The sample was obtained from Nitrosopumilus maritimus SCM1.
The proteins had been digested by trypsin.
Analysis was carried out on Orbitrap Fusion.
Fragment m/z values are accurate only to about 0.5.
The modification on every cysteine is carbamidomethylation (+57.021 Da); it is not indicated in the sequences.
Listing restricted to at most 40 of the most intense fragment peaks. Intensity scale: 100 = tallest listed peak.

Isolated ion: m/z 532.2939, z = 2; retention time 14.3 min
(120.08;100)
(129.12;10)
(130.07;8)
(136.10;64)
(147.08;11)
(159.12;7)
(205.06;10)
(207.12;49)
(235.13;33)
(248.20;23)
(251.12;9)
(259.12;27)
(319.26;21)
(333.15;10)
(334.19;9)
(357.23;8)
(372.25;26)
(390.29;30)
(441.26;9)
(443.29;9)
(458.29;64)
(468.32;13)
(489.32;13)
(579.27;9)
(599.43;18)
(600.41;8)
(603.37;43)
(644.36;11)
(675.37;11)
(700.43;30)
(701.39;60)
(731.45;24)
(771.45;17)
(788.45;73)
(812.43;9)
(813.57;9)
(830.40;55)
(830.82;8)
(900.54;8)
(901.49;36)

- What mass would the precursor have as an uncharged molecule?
  It comes to 1062.573 Da, via (m/z − 1.00728) × 2.

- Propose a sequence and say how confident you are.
  1. YSITGVAPGAK [99%]

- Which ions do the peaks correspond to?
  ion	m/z
y1-H2O+	129.12
y1+	147.08
b2+	251.12
y4+	372.25
y5+	443.29
y7+	599.43
y7+ isotope	600.41
b6-H2O+	603.37
y8+	700.43
b8-H2O+	771.45
y9+	813.57
y10+	900.54

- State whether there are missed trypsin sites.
  No missed cleavages.